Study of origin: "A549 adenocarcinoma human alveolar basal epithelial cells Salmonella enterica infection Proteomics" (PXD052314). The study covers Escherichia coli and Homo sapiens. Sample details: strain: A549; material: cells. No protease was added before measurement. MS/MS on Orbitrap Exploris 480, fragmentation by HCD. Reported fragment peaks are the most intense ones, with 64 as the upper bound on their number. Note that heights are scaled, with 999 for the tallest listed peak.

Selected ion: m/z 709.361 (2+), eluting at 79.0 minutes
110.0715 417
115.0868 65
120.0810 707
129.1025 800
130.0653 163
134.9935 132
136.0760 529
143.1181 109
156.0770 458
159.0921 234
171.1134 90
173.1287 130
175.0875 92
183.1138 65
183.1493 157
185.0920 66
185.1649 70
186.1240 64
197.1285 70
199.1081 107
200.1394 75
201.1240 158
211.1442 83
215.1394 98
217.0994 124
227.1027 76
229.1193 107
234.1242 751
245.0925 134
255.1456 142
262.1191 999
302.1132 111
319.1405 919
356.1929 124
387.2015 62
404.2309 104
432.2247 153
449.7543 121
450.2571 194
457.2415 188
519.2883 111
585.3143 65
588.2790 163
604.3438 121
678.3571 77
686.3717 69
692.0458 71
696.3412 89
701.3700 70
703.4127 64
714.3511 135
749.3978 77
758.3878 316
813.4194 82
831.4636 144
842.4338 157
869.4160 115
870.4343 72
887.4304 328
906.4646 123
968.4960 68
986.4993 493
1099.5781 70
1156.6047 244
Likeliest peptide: NFGIVEGLMTTVH
Match confidence: 0.99
Theoretical neutral mass: 1416.7071 Da; Explained intensity: 62%; Organism: Homo sapiens
Peak identities: imm. H 110.0715, imm. F 120.0810, internal GI-CO 143.1181, y(1) 156.0770, internal GI 171.1134, internal TV-CO 173.1287, internal TV-H2O 183.1138, internal TV 201.1240, internal VE 229.1193, a(2) 234.1242, b(2)-NH3 245.0925, y(2) 255.1456, b(2) 262.1191, b(3)-NH3 302.1132, b(3) 319.1405, y(3) 356.1929, a(4) 404.2309, b(4) 432.2247, y(4) 457.2415, y(5) 588.2790, y(6) 701.3700, y(7) 758.3878, b(8)-NH3 813.4194, y(8)-H2O 869.4160, y(8) 887.4304, y(9)-H2O 968.4960, y(9) 986.4993, y(10) 1099.5781, y(11) 1156.6047